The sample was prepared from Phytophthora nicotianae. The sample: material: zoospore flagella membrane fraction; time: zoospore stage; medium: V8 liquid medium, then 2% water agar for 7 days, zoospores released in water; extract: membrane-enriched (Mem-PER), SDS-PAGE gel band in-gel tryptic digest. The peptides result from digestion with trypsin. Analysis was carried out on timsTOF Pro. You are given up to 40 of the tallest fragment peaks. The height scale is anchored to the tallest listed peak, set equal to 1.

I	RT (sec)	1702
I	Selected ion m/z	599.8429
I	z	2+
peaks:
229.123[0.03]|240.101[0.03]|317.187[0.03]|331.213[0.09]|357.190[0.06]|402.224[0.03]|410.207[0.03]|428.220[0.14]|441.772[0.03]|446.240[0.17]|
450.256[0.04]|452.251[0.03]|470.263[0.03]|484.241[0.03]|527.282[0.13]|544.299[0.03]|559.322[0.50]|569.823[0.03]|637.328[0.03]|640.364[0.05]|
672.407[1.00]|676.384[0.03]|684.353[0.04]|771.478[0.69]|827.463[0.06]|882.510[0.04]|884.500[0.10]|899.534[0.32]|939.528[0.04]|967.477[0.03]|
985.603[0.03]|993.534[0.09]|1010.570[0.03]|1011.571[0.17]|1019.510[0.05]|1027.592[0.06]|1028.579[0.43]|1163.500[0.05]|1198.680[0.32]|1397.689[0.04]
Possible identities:
1. AVEQVLLDGVR [99%]
Calculated mass: 1197.6717 Da; Explained intensity: 77%; From protein: 3-isopropylmalate dehydrogenase (AM587_10004838, W2HG16); Protein positions: 321-331; Taxon: Phytophthora nicotianae; Residues whose order the peaks leave open: A1-V2, G9-R11
Assignments:
- y3, 331.213
- b4-H2O, 410.207
- b4, 428.220
- y4, 446.240
- internal EQVL, 470.263
- b5, 527.282
- y5, 559.322
- b6, 640.364
- y6, 672.407
- y7, 771.478
- y8-NH3, 882.510
- y8, 899.534
- y9-H2O, 1010.570
- y9, 1028.579
- prec, 1198.680